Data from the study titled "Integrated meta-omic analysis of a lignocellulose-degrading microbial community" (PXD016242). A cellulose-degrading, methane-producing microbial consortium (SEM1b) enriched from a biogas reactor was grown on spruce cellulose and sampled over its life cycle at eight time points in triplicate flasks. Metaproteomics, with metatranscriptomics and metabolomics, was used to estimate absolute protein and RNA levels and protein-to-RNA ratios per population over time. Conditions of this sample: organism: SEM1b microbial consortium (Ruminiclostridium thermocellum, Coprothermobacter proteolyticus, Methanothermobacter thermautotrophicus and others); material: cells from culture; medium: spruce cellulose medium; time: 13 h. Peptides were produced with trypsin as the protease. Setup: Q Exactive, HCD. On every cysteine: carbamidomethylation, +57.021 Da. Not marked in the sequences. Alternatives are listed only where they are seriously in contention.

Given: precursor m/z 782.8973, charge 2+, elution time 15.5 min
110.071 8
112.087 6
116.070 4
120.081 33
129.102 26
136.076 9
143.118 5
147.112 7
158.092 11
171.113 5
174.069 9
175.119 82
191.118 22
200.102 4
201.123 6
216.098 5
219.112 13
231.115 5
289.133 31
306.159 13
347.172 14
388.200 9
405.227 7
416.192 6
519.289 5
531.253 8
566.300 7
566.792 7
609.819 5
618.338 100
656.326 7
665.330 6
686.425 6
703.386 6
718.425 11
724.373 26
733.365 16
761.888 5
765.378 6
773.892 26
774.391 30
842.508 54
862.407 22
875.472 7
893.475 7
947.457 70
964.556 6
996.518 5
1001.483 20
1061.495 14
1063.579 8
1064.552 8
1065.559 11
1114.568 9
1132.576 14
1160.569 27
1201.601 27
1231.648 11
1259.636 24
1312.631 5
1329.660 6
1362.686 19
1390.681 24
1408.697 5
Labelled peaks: {"y1 +R": 175.119, "y2 +M": 306.159, "y3 +V": 405.227, "y6 +GGV": 618.338, "y7 +D": 733.365, "y8 +E": 862.407, "y10++ +LR": 566.300, "y11++ +S": 609.819, "b2 +FA": 219.112, "b3 +Q": 347.172, "b6 +SLR": 703.386, "b8 +ED": 947.457, "b10 +GG": 1061.495, "b10++": 531.253, "b11 +V": 1160.569, "b12 +V": 1259.636, "b13 +M": 1390.681, "y1-NH3": 158.092, "y2-NH3": 289.133, "y3-NH3": 388.200, "y9-NH3": 1001.483, "y10-NH3": 1114.568, "y11-NH3": 1201.601, "y12-NH3": 1329.660, "y12-NH3++": 665.330, "b4-H2O": 416.192, "a2": 191.118, "a11": 1132.576, "a12": 1231.648, "a13": 1362.686, "parent-H2O++": 773.892, "parent-NH3++": 774.391, "internal-AQ": 200.102, "internal-SL": 201.123, "internal-QS": 216.098, "internal-VM": 231.115, "Imm-R-NH3": 112.087, "Imm-F": 120.081}
Assignment: FAQSLREDGGVVMR
Estimated confidence: 99%
Chemical formula: C66H109N21O21S; Calculated monoisotopic mass: 1563.7828 Da; Backbone bonds with an ion: 10 of 13; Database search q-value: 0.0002; Protein match: Fatty acid/phospholipid synthesis protein PlsX (plsX1, B5Y749); Protein's organism: Coprothermobacter proteolyticus; Neutral mass: 1563.780 Da; Order not shown by the fragments: F1-A2, L5-R6